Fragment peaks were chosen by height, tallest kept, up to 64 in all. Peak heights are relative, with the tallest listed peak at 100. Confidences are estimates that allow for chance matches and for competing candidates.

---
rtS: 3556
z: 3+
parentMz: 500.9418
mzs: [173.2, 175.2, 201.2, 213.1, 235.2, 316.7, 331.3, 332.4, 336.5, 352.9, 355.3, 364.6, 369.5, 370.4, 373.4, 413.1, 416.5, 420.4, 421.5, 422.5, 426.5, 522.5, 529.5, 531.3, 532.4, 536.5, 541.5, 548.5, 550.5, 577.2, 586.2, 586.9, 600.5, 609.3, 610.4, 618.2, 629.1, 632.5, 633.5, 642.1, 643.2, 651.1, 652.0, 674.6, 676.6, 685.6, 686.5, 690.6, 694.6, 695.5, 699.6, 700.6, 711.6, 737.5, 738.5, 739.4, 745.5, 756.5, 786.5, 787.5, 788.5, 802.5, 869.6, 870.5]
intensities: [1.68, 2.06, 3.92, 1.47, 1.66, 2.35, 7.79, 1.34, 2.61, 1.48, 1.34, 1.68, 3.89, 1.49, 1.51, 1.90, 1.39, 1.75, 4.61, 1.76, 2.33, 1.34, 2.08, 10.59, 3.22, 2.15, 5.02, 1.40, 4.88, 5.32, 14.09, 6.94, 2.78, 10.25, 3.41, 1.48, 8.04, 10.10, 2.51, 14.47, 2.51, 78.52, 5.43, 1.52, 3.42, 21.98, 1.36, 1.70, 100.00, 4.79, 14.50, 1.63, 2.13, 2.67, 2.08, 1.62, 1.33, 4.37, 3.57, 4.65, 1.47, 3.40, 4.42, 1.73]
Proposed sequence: ISENRVGLTEAGVR (possible); alternatively ISENRVGITEAGVR (possible)
These differ only by I and L, which have the same mass.
Interpreted peaks (best match):
mz,ion
175.2,y(1)+
331.3,y(3)+
531.3,y(5)+
632.5,y(6)+
316.7,y(6)++
745.5,y(7)+
802.5,y(8)+
529.5,y(10)++
651.1,y(12)++
694.6,y(13)++
201.2,b(2)+
600.5,b(5)+
699.6,b(6)+
756.5,b(7)+
869.6,b(8)+
550.5,b(10)++
642.1,y(12)-H2O++
685.6,y(13)-H2O++
586.2,b(11)++ or y(11)++
532.4,y(5)+ isotope
633.5,y(6)+ isotope
700.6,b(6)+ isotope
870.5,b(8)+ isotope

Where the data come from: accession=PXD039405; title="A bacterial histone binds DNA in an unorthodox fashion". Sample details: organism: Bdellovibrio bacteriovorus; material: cells; extract: sucrose gradient top fraction (soluble cytosolic proteins); method: LTQ Orbitrap Velos, CID, 120 min stepped gradient. Enzyme: trypsin. Method used for fragmentation: CID. Expect fragment mass errors of up to 0.5 m/z.